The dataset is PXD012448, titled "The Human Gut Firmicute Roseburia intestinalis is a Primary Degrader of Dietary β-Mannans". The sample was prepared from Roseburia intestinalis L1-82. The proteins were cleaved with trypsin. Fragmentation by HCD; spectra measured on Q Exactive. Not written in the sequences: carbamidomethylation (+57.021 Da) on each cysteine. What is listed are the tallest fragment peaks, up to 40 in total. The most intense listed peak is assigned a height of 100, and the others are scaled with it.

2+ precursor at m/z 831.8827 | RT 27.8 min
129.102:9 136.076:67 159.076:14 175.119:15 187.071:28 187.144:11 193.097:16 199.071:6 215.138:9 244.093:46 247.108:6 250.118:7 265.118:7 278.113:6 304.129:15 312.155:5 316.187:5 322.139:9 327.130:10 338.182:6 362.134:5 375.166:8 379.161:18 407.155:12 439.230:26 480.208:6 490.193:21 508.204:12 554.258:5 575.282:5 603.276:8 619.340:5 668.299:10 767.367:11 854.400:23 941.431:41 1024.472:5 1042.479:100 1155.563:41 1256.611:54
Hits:
* DAGYTITSSVNDTYR (confidence 99%)
PTMs: none | Molecular formula: C70H107N19O28 | Neutral mass: 1661.751 Da
Marked peaks:
129.102 9 ?
136.076 67 imm Y
159.076 14 a2
175.119 15 y1
187.071 28 b2
187.144 11 internal TI-CO
193.097 16 ?
199.071 6 ?
215.138 9 internal TI
244.093 46 b3
247.108 6 internal YT-H2O
250.118 7 ?
265.118 7 internal YT
278.113 6 ?
304.129 15 internal GYT-H2O
312.155 5 ?
316.187 5 internal TIT
322.139 9 internal GYT
327.130 10 ?
338.182 6 y2
362.134 5 ?
375.166 8 ?
379.161 18 a4
407.155 12 b4
439.230 26 y3
480.208 6 a5
490.193 21 b5-H2O
508.204 12 b5
554.258 5 y4
575.282 5 ?
603.276 8 b6-H2O
619.340 5 ?
668.299 10 y5
767.367 11 y6
854.400 23 y7
941.431 41 y8
1024.472 5 y9-H2O
1042.479 100 y9
1155.563 41 y10
1256.611 54 y11